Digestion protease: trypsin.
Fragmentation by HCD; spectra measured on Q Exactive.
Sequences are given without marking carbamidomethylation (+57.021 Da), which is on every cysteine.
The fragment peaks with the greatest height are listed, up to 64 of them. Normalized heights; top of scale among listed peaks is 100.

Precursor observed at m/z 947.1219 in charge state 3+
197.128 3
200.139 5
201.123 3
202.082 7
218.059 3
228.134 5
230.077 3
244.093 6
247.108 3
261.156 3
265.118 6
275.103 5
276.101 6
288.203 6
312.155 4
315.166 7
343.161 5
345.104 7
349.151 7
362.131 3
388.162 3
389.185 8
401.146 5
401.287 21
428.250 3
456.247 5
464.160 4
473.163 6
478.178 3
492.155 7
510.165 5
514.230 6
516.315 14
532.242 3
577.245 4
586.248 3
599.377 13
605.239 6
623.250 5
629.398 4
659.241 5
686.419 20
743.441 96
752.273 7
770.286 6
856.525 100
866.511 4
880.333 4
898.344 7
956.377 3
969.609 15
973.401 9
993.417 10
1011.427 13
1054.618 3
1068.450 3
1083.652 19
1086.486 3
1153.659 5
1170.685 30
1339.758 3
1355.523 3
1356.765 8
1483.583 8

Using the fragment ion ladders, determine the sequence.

In neutral form, the 3+ precursor at m/z 947.1219 has a mass of 2838.344 Da.

Here is the y series, read from the C-terminus and starting from water plus a proton (19.018):
y2 288.203: +269.185 = a gap, perhaps L/I + R
y3 401.287: +113.084 = L/I
y4 516.315: +115.028 = D
y5 629.398: +113.083 = L/I
y6 686.419: +57.021 = G
y7 743.441: +57.022 = G
y8 856.525: +113.084 = L/I
y9 969.609: +113.084 = L/I
y10 1083.652: +114.043 = N
y11 1170.685: +87.033 = S
y12 1356.765: +186.080 = W
Whole peptide (MH+) minus the last y ion: 1482.59 = a gap (residues unknown)

b series from the N-terminal end, starting value H+ (1.007):
b 510.165: +509.158 = a gap (residues unknown)
b 623.250: +113.085 = L/I
b 770.286: +147.036 = M(+15.99)
b 898.344: +128.058 = Q
b 1011.427: +113.083 = L/I
b 1068.450: +57.023 = G
b 1355.523: +287.073 = a gap (residues unknown)
b 1483.583: +128.060 = Q

So far the sequence reads <gap 509.158>LM[Oxidation]QLG<gap 287.073>QWSNLLGGLDL<gap 269.185>, with masses in place of the unread parts. Read L as L or I.

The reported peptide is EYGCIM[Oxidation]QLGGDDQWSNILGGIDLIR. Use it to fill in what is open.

- EYGC[Carbamidomethyl]: calculated 509.158, observed 509.158
- GDD: calculated 287.075, observed 287.073
- IR: calculated 269.185, observed 269.185
Calculated mass 2838.332 Da; observed 2838.344 Da.

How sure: 0.99
Fragment ions: y8 = 856.525, y7 = 743.441, y11 = 1170.685, y3 = 401.287, y6 = 686.419, y10 = 1083.652, y9 = 969.609, y4 = 516.315, b8 = 1011.427, b8-H2O = 993.417, b13 = 1483.583, y12 = 1356.765, internal IM[Oxidation]Q = 389.185, b4-H2O = 492.155, internal GGDD = 345.104, internal SN = 202.082, b7 = 898.344, b6-H2O = 752.273, internal SNI = 315.166, internal M[Oxidation]Q = 276.101, b5-H2O = 605.239, y2 = 288.203, b6 = 770.286, a2 = 265.118, internal DQ = 244.093, b2-H2O = 275.103, internal NI-CO = 200.139, b4 = 510.165, y11-NH3 = 1153.659, b5 = 623.250, internal LGGD = 343.161, internal NI = 228.134, y5 = 629.398, b7-H2O = 880.333, internal SNIL = 428.250, b9 = 1068.450, internal GGD = 230.077, internal GC = 218.059, b12 = 1355.523, internal WSN = 388.162, internal GCIM[Oxidation] = 478.178